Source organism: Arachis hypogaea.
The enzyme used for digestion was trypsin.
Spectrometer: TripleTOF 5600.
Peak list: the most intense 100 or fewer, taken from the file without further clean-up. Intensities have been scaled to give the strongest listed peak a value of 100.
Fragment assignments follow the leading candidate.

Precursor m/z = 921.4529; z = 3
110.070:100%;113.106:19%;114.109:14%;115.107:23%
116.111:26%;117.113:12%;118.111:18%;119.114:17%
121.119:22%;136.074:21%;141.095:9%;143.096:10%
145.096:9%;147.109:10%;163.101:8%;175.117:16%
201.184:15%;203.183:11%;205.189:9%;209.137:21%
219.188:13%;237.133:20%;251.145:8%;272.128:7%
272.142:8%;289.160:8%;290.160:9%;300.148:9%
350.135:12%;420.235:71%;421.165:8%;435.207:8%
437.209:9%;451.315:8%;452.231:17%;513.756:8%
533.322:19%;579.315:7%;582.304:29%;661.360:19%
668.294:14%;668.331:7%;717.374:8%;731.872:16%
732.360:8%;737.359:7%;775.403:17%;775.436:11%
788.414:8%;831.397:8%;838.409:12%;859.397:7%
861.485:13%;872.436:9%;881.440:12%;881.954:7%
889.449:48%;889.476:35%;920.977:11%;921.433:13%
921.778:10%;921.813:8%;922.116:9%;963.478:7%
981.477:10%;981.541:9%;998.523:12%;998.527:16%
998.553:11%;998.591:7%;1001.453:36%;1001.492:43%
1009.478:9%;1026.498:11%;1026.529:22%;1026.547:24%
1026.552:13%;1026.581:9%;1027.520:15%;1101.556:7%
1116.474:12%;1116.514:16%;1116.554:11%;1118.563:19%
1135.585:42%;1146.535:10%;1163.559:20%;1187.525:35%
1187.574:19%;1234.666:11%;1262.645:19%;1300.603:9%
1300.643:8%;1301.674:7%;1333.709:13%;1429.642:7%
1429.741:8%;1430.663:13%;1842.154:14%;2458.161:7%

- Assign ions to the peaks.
  175.117,y1 +R
289.160,y2 +N
452.231,y3 +Y
668.294,y5 +SE
838.409,y7 +AV
1001.453,y8 +Y
1116.514,y9 +D
1187.525,y10 +A
1300.603,y11 +I
1429.642,y12 +E
420.235,b1 +(itraq8)-D
533.322,b2 +L
775.436,b4 +QN
889.476,b5 +N
1026.529,b6 +H
582.304,b7^2 +H
1262.645,b8 +V
1333.709,b9 +A
731.872,b10^2 +E
788.414,b11^2 +I
881.440,b13^2 +AD
435.207,y3-NH3
1163.559,y20-NH3^2
872.436,b5-NH3
998.527,a6
1234.666,a8
237.133,internal HV
350.135,internal ADY
110.070,Imm-H
136.074,Imm-Y
113.106,reporter ion
114.109,reporter ion
115.107,reporter ion
116.111,reporter ion
117.113,reporter ion
118.111,reporter ion
119.114,reporter ion
121.119,reporter ion

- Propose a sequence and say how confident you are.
  (itraq8)-DLQNNHHVAEIADYAVSEYNR, probability 99%

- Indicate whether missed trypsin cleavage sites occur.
  No site was missed.

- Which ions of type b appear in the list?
  b1, b2, b4, b5, b6, b7, b8, b9, b10, b11 and b13.